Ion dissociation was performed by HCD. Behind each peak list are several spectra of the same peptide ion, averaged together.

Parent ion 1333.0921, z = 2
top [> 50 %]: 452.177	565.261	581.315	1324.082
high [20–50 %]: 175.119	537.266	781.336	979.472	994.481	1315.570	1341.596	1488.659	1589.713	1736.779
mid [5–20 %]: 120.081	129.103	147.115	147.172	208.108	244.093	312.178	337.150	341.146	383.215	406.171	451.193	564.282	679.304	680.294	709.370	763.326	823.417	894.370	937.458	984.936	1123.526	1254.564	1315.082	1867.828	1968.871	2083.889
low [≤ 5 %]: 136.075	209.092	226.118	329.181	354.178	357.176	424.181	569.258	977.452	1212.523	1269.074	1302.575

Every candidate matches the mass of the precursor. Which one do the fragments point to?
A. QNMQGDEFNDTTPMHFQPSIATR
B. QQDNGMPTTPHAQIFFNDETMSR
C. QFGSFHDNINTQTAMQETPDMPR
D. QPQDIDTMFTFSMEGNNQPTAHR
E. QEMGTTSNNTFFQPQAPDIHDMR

The answer is QPQDIDTMFTFSMEGNNQPTAHR, option D. Matched b and y ion counts: 2 for A, 2 for B, 4 for C, 21 for D and 2 for E.

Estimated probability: 99%
Labelled peaks: 175.12 [y1], 312.18 [y2], 383.22 [y3], 581.32 [y5], 709.37 [y6], 823.42 [y7], 937.46 [y8], 994.48 [y9], 1123.53 [y10], 1254.56 [y11], 1341.60 [y12], 1488.66 [y13], 1589.71 [y14], 1736.78 [y15], 1867.83 [y16], 1968.87 [y17], 984.94 [y17^2], 2083.89 [y18], 1269.07 [y22^2], 226.12 [b2], 354.18 [b3], 977.45 [y9-NH3], 208.11 [b2-H2O], 209.09 [b2-NH3], 337.15 [b3-NH3], 451.19 [b4-H2O], 452.18 [b4-NH3], 564.28 [b5-H2O], 565.26 [b5-NH3], 679.30 [b6-H2O], 680.29 [b6-NH3], 781.34 [b7-NH3], 1324.08 [parent-H2O^2], 244.09 [int(QD)], 341.15 [int(PQD)], 357.18 [int(QDI)], 569.26 [int(PQDID)], 120.08 [F immonium]